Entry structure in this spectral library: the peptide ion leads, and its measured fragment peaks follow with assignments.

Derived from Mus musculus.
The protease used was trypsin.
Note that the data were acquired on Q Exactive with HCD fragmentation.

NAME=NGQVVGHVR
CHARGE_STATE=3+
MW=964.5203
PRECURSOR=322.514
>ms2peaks
1. 70.066 | 323
2. 72.081 | 1000 imm. V
3. 75.056 | 114
4. 76.040 | 114
5. 84.045 | 271 imm. Q-17
6. 84.081 | 371
7. 86.097 | 648
8. 87.056 | 396 a(1)
9. 88.040 | 539
10. 98.985 | 296
11. 101.071 | 131 imm. Q
12. 110.072 | 169 imm. H
13. 120.081 | 93
14. 129.102 | 339
15. 147.113 | 101
16. 149.023 | 86
17. 175.118 | 494 y(1)
18. 186.088 | 93 int GQ
19. 197.128 | 106
20. 206.125 | 87 y(3)^2
21. 234.636 | 281 y(4)^2
22. 284.172 | 134 y(5)^2
23. 389.219 | 158 y(7)-17^2
24. 468.268 | 501 y(4)
25. 567.334 | 346 y(5)
//
ID confidence: firm

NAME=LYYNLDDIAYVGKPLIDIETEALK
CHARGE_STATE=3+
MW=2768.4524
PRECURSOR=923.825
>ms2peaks
1. 199.180 | 120
2. 227.175 | 134
3. 228.134 | 96
4. 233.092 | 80
5. 233.164 | 516
6. 235.107 | 79
7. 242.149 | 408
8. 243.131 | 136
9. 244.165 | 503
10. 249.159 | 1000 a(2)
11. 260.197 | 122 y(2)
12. 261.159 | 348
13. 277.153 | 472 b(2)
14. 278.112 | 215
15. 299.138 | 81
16. 331.233 | 87 y(3)
17. 344.144 | 93 int LDD
18. 355.233 | 192
19. 374.241 | 161
20. 391.197 | 120 int YNL
21. 415.182 | 123 int DDIA
22. 440.284 | 342
23. 441.173 | 106 int YYN
24. 458.185 | 92 int NLDD
25. 488.250 | 80
26. 509.239 | 85
27. 554.261 | 75 b(4)
28. 561.327 | 146 y(5)
29. 578.248 | 98
30. 610.389 | 86
31. 690.365 | 111 y(6)
32. 709.461 | 84
33. 727.510 | 75
34. 779.368 | 82
35. 779.954 | 80
36. 789.356 | 94
37. 803.452 | 132 y(7)
38. 805.377 | 107
39. 838.505 | 117
40. 878.435 | 112
41. 880.495 | 138 y(16)^2
42. 918.476 | 116 y(8)
43. 919.473 | 117 y(8)+i
44. 975.488 | 90 b(17)-17^2
45. 982.507 | 79
46. 1031.564 | 131 y(9)
47. 1052.069 | 133 y(19)^2
48. 1058.598 | 180
49. 1087.087 | 79
50. 1087.578 | 182
51. 1095.613 | 93
52. 1166.125 | 136
53. 1167.593 | 138
54. 1199.657 | 106
55. 1222.601 | 80
56. 1224.648 | 140
57. 1241.696 | 818 y(11)
58. 1247.162 | 90 y(22)^2
59. 1247.657 | 180 y(22)^2+i
60. 1426.814 | 379 y(13)
61. 1525.883 | 140 y(14)
62. 1688.907 | 118
63. 1689.942 | 138
64. 1759.969 | 101 y(16)
//
ID confidence: firm

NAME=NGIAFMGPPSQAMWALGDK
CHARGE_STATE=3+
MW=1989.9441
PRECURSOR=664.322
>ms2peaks
1. 147.112 | 303 y(1)
2. 155.081 | 162
3. 155.117 | 98
4. 159.091 | 855 imm. W
5. 172.071 | 180 b(2)
6. 173.128 | 326
7. 175.118 | 531
8. 183.112 | 232
9. 185.164 | 275
10. 197.127 | 185
11. 199.180 | 184
12. 200.138 | 614
13. 201.122 | 420
14. 211.107 | 182
15. 215.137 | 190
16. 219.148 | 315
17. 228.133 | 411
18. 233.164 | 260
19. 235.106 | 255
20. 240.097 | 233
21. 274.186 | 165
22. 285.155 | 237 b(3)
23. 319.158 | 195 y(3)
24. 323.136 | 163
25. 341.144 | 243
26. 343.161 | 249
27. 359.117 | 164
28. 406.185 | 310
29. 422.204 | 164
30. 432.243 | 194 y(4)
31. 440.212 | 221
32. 458.306 | 293
33. 519.268 | 497
34. 559.339 | 93
35. 560.274 | 416
36. 569.339 | 190
37. 578.274 | 313
38. 586.364 | 501
39. 632.352 | 334
40. 650.818 | 92 y(12)^2
41. 651.328 | 138
42. 659.348 | 180
43. 689.362 | 174 y(6)
44. 691.355 | 221
45. 747.376 | 582
46. 749.427 | 878
47. 815.351 | 181
48. 818.416 | 265
49. 819.397 | 101
50. 820.403 | 184 y(7)
51. 838.422 | 463
52. 840.353 | 186
53. 874.484 | 263
54. 891.435 | 207 y(8)
55. 914.418 | 188
56. 935.505 | 1000
57. 951.513 | 258
58. 987.565 | 203
59. 1028.458 | 258
60. 1046.525 | 180
61. 1063.562 | 251
62. 1082.517 | 185
63. 1102.598 | 560
64. 1203.577 | 187 y(11)
//
ID confidence: firm

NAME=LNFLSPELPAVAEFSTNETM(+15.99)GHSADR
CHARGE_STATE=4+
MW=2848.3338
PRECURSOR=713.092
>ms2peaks
1. 197.129 | 112
2. 199.107 | 297 int PE-28
3. 201.086 | 349 int AE
4. 201.122 | 311 int LS
5. 209.078 | 130
6. 211.107 | 281 b(2)-17
7. 215.139 | 138
8. 227.101 | 605 int PE
9. 228.133 | 1000 b(2)
10. 233.164 | 148 int FL-28
11. 242.149 | 118 int AVA
12. 244.092 | 108 int NE
13. 261.157 | 106 int FL
14. 262.118 | 106 int NF
15. 267.119 | 176
16. 268.164 | 487 int PAV
17. 312.187 | 113
18. 314.134 | 309 int SPE
19. 339.202 | 117 int PAVA
20. 340.184 | 574 int PEL
21. 361.183 | 156 y(3)
22. 375.201 | 763 b(3)
23. 397.181 | 340
24. 443.262 | 135
25. 444.226 | 122
26. 448.215 | 542 y(4)
27. 468.242 | 170 int PAVAE
28. 488.286 | 110 b(4)
29. 508.277 | 108 int PELPA
30. 540.301 | 121
31. 567.237 | 168 y(10)^2
32. 575.311 | 139 b(5)
33. 585.272 | 121 y(5)
34. 617.762 | 139 y(11)^2
35. 629.280 | 167
36. 642.290 | 513 y(6)
37. 661.276 | 537 y(12)^2
38. 702.813 | 143 y(13)-64^2
39. 734.806 | 638 y(13)^2
40. 744.401 | 289
41. 784.378 | 145 b(7)-17
42. 789.327 | 158 y(7)
43. 801.413 | 360 b(7)
44. 802.843 | 140 y(15)-64^2
45. 826.359 | 270
46. 834.853 | 349 y(15)^2
47. 884.374 | 126 y(16)^2
48. 885.506 | 248
49. 886.489 | 117
50. 890.373 | 502 y(8)
51. 897.465 | 164 b(8)-17
52. 898.484 | 156
53. 914.495 | 416 b(8)
54. 936.434 | 134
55. 948.489 | 279
56. 968.433 | 286 y(18)^2
57. 969.428 | 312
58. 1019.425 | 125 y(9)
59. 1069.461 | 123 y(10)-64
60. 1133.452 | 112 y(10)
61. 1170.512 | 109 y(11)-64
62. 1234.505 | 281 y(11)
63. 1257.531 | 173
64. 1321.544 | 284 y(12)
//
ID confidence: firm